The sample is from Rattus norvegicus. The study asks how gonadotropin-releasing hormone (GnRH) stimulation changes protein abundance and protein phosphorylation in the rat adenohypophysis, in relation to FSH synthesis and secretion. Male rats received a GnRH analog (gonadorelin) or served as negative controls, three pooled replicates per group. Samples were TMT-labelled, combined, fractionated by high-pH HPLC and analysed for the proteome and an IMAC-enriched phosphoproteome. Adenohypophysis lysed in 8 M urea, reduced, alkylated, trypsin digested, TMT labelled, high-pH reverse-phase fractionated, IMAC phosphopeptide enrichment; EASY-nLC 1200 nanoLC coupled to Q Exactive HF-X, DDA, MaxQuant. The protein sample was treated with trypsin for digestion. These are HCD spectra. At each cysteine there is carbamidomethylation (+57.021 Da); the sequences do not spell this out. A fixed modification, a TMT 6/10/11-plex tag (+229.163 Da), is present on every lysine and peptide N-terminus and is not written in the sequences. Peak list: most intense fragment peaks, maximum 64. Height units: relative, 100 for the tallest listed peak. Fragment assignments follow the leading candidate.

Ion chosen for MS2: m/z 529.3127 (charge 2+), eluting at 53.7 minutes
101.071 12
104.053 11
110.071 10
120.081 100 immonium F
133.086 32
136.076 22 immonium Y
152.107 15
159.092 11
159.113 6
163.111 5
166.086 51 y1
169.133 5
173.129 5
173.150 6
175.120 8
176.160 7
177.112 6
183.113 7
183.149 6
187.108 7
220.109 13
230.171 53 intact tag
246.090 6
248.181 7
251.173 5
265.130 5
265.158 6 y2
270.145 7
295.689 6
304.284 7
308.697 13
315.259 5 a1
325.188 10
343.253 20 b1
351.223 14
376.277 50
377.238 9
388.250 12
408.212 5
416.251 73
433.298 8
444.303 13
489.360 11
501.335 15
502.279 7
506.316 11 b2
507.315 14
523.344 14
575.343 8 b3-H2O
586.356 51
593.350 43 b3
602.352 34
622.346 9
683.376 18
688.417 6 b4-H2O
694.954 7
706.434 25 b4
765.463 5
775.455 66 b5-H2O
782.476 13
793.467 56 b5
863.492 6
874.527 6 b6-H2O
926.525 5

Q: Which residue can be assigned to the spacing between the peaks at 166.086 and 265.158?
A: Measured gap 99.072 versus residue mass 99.068: a match to valine (V).

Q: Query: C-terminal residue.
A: Residue: phenylalanine (F).

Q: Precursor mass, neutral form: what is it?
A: The neutral mass is 1056.611 Da, from (m/z − 1.00728) × 2.

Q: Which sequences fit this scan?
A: IYSISVF (0.85) / LYSLSVF (0.05) / IYSLSVF (0.05)
These differ only by I and L, which have the same mass.